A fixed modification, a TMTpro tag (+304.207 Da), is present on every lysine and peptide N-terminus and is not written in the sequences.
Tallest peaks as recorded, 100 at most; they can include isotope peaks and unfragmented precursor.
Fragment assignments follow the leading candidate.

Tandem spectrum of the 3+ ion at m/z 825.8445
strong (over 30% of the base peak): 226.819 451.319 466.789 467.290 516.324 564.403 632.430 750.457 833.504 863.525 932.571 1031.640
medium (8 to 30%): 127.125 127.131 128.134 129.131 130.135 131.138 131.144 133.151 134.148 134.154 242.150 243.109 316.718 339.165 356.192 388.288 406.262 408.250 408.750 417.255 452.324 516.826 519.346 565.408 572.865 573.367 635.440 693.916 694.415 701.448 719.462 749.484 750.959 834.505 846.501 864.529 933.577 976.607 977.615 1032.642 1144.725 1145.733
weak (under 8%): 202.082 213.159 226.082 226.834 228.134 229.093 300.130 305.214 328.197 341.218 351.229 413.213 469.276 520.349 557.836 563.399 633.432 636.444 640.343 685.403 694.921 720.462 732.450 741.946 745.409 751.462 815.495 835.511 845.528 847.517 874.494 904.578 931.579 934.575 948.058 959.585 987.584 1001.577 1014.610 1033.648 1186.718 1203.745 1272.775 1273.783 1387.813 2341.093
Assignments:
127.125	reporter
127.131	reporter
128.134	reporter
129.131	reporter
130.135	reporter
131.138	reporter
131.144	reporter
133.151	reporter
134.148	reporter
134.154	reporter
202.082	internal SN
213.159	internal VL
228.134	internal NL
229.093	internal NN
242.150	internal LQ
243.109	internal QN
300.130	internal NNA
305.214	cleaved tag
341.218	internal VLQ
356.192	internal LQN
406.262	b1
413.213	internal INNA
451.319	y1
452.324	y1 isotope
469.276	internal LQNL
519.346	b2
520.349	b2 isotope
564.403	y2
565.408	y2 isotope
632.430	b3
633.432	b3 isotope
635.440	y3
636.444	y3 isotope
701.448	b4-18
719.462	b4
720.462	b4 isotope
732.450	y4-17
749.484	y4
815.495	b5-18
833.504	b5
834.505	b5 isotope
835.511	b5 2nd isotope
846.501	y5-17
863.525	y5
864.529	y5 isotope
904.578	a6
932.571	b6
933.577	b6 isotope
934.575	b6 2nd isotope
959.585	y6-17
976.607	y6
977.615	y6 isotope
1014.610	b7-17
1031.640	b7
1032.642	b7 isotope
1033.648	b7 2nd isotope
1144.725	b8
1145.733	b8 isotope
1186.718	y8-17
1203.745	y8
1272.775	b9
1273.783	b9 isotope
Proposed sequence: TILSNVVLQNLINNAIK, probability 99%
Formula: C99[13C]14H197N25[15N]4O31
Precursor error: +1.4 ppm
Explained intensity: 69%
Organism: Bdellovibrio bacteriovorus
Neutral mass: 2474.512 Da
Order taken from the database: N10-L11

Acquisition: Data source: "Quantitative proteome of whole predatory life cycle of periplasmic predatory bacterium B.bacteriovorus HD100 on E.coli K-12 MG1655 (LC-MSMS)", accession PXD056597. Origin (species): Bdellovibrio bacteriovorus HD100. Conditions of this sample: strain: HD100 and K-12 MG1655; material: cell pellet; genotype: wild type; medium: Ca/HEPES buffer. Digestion was done with trypsin. The instrument in this experiment was Orbitrap Fusion Lumos.